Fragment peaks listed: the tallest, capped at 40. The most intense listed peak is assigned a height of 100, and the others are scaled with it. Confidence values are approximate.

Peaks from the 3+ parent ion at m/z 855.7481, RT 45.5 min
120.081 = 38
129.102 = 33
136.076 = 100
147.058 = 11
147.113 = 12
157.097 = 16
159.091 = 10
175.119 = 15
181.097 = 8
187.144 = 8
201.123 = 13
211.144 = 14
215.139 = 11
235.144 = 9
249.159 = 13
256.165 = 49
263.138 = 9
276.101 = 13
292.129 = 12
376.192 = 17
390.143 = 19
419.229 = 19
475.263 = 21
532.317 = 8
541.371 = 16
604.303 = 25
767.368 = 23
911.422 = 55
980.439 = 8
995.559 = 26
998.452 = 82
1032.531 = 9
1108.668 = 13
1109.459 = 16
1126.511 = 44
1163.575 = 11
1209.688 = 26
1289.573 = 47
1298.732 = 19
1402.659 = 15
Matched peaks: [(175.119, "y1"), (376.192, "y3"), (475.263, "y4"), (604.303, "y5"), (767.368, "y6"), (911.422, "y8"), (998.452, "y9"), (1126.511, "y10"), (1289.573, "y11"), (1402.659, "y12"), (157.097, "b2"), (256.165, "b3"), (419.229, "b4"), (532.317, "b5"), (1032.531, "b10"), (1163.575, "b11"), (980.439, "y9-H2O"), (129.102, "a2"), (201.123, "internal IS"), (235.144, "internal VY-CO"), (263.138, "internal VY"), (292.129, "internal YQ"), (136.076, "immonium Y")]
Interpretation: GVVYISLADNMLYQSGSYEVNSR
Chance of being right: 99%
Also possible: -
Molecular formula: C112H173N29O38S | Bond coverage: 15 of 22

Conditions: Cleaved with trypsin. For these measurements the instrument was Q Exactive HF and fragmentation was done by HCD.